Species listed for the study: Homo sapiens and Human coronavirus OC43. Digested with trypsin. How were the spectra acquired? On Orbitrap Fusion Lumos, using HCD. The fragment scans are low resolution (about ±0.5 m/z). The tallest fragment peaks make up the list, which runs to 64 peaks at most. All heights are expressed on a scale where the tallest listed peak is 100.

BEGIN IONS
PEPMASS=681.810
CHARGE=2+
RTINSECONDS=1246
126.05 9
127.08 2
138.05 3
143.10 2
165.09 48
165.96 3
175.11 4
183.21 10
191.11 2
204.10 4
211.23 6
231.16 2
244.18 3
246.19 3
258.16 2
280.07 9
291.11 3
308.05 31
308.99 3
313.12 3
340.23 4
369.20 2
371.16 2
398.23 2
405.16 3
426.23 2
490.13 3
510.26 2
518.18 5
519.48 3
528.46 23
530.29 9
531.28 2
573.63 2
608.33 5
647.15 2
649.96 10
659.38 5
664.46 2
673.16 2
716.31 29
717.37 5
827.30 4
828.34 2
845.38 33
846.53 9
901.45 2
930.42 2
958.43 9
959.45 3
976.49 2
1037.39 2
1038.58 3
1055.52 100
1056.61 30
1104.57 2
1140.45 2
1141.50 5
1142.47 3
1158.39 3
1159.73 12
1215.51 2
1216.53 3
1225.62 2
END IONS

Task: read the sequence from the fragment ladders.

The precursor's neutral mass is 1361.605 Da, given m/z 681.810 and charge 2+.

y-ion series, C-terminus onward, starting at 19.018 (water plus a proton):
y1 175.11: +156.09 = R
y2 246.19: +71.08 = A
y 530.29: +284.10 = a gap (could be F + H, or H + M(+15.99), or K/Q + R, in either order)
y 659.38: +129.09 = E
y 716.31: +56.93 = G
y 845.38: +129.07 = E
y 958.43: +113.05 = L/I
y 1055.52: +97.09 = P
y 1215.51: +159.99 = C(+57.02)
MH+ minus the last y ion: 147.10 = tentatively F, or M(+15.99)

With a proton (1.007) as the starting point, the b ladder from the N-terminus reads:
b2 308.05: +307.04 = a gap (could be C(+57.02) + F, or C(+57.02) + M(+15.99), in either order)
b3 405.16: +97.11 = P
b4 518.18: +113.02 = L/I
b5 647.15: +128.97 = E

Sequence with mass gaps: (147.10 Da)C(+57.02)PLEGE(284.10 Da)AR. L = Leu or Ile.

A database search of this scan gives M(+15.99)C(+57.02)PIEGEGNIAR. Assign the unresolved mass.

147.10: M(+15.99), 147.035 by calculation
284.10: GNI, 284.148 by calculation
The whole peptide comes to 1361.607 Da, against 1361.605 measured.

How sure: very high
Annotated peaks:
mz,ion
175.11,y1
246.19,y2
280.07,a2
308.05,b2
405.16,b3
490.13,a4
518.18,b4
528.46,y10++
530.29,y5
531.28,y5 isotope
608.33,y11++
647.15,b5
659.38,y6
716.31,y7
717.37,y7 isotope
827.30,y8-H2O
845.38,y8
846.53,y8 isotope
958.43,y9
959.45,y9 isotope
1038.58,y10-NH3
1055.52,y10
1056.61,y10 isotope
1215.51,y11